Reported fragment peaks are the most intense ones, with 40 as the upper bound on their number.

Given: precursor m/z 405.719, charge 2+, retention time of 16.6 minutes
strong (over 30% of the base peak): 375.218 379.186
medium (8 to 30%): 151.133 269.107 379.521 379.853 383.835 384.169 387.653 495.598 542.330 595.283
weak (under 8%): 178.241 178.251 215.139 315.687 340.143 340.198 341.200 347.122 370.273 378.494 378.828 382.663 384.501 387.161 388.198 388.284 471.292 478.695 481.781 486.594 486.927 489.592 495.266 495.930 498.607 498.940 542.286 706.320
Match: MHAPGKGL
ID confidence: 90%
Runners-up: nothing close
Mods: none | Calculated monoisotopic mass: 809.4218 Da | Share of listed intensity explained: 11% | Bond coverage: 3 of 7 | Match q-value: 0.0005 | Observed mass: 809.423 Da | Order not fixed by the main ion series: P4-L8
Annotated peaks: b2 (269.11), b3 (340.14), y7++ (340.20), y5 (471.29), y6 (542.33)

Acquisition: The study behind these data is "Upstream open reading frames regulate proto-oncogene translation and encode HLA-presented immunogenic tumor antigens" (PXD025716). The sample was obtained from Homo sapiens. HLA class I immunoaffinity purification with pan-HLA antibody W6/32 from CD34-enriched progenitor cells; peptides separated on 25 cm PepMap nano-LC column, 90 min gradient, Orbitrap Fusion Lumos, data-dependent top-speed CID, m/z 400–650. No protease was added before measurement. How were the ions fragmented? By CID.